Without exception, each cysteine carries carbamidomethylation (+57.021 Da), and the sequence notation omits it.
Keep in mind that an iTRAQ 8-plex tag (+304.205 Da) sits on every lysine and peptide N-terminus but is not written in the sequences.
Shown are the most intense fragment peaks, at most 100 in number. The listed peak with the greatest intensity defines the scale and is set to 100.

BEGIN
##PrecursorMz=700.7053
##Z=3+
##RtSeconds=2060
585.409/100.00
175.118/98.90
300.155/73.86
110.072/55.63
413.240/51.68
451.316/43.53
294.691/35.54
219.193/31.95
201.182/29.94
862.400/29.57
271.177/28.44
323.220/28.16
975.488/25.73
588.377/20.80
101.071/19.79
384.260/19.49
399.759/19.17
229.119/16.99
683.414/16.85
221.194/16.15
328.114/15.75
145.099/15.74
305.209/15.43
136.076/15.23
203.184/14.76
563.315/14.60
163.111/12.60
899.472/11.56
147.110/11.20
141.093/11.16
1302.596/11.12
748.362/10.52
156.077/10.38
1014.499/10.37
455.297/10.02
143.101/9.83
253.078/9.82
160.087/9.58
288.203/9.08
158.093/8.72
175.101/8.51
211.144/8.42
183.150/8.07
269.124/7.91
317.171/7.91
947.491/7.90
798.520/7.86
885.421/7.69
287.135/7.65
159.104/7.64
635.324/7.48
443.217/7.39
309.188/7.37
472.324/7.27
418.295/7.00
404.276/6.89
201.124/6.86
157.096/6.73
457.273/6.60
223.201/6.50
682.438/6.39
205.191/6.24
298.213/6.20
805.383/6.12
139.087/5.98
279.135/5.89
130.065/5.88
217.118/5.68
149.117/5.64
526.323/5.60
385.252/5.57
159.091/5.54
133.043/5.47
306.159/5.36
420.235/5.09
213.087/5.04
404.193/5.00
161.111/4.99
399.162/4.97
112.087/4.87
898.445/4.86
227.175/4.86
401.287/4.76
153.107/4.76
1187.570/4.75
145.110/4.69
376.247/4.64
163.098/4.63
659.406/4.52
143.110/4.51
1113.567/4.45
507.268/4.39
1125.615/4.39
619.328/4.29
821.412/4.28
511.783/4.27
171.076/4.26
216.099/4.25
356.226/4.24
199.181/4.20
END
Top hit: CQ[Ammonia-loss]TAGGIPDDPLHK, probability 0.70
Measured neutral mass: 2099.094 Da
Peak identities:
| m/z | ion |
|---|---|
| 110.072 | imm H |
| 133.043 | imm C(cam) |
| 287.135 | int TAGG |
| 294.691 | y2(2+) |
| 328.114 | int PDD |
| 399.759 | y4(2+) |
| 451.316 | y1 |
| 457.273 | y5(2+) |
| 563.315 | y7(2+) |
| 588.377 | y2 |
| 748.362 | b4 |
| 798.520 | y4 |
| 805.383 | b5 |
| 862.400 | b6 |
| 947.491 | a7 |
| 975.488 | b7 |
| 1125.615 | y7 |
| 1187.570 | b9 |
| 1302.596 | b10 |

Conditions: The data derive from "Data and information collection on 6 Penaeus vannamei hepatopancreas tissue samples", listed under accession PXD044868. Sample from Penaeus vannamei. Conditions of this sample: material: hepatopancreas; treatment: white spot syndrome virus infection; time: 12 h post infection. Proteolysis: trypsin. Note that the instrument was Q Exactive HF.